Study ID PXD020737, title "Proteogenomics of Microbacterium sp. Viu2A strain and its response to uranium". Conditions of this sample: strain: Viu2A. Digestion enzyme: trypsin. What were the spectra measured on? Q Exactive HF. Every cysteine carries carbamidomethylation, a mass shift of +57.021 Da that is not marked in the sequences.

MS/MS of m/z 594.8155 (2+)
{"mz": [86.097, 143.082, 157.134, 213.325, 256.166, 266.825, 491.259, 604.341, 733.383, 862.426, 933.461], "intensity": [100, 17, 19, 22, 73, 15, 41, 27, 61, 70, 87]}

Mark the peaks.
86.10 [imm. L/I]; 143.08 [b2]; 256.17 [b3]; 491.26 [y4]; 604.34 [y5]; 733.38 [y6]; 862.43 [y7]; 933.46 [y8]

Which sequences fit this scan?
AALAEELSTQR
Probability: 0.99

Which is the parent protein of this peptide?
Cell division ATP-binding protein FtsE (ftsE, A0A4Y4B7T2, Microbacterium maritypicum), residues 266 to 276.

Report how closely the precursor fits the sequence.
Error +1.5 ppm vs. calculated m/z 594.8146.